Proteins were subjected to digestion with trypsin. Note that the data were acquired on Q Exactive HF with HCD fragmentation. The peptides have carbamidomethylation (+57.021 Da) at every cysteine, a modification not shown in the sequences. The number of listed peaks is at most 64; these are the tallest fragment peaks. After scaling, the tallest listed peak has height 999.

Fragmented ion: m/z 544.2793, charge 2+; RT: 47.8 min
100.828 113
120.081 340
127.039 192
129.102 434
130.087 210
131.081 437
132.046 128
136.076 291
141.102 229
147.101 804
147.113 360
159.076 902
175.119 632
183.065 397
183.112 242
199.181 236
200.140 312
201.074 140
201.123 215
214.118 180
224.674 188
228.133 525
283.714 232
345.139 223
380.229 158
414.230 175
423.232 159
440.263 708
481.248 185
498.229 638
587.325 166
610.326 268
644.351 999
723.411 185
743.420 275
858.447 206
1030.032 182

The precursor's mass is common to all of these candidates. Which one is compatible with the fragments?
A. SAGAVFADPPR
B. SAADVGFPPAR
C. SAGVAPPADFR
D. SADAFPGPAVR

Selected: B, SAADVGFPPAR.

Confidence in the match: 0.99
Identified fragments: 175.119 y1 +R; 440.263 y4 +PPA; 587.325 y5 +F; 644.351 y6 +G; 743.420 y7 +V; 858.447 y8 +D; 159.076 b2 +SA; 345.139 b4 +AD; 423.232 y4-NH3; 131.081 a2; 120.081 Imm-F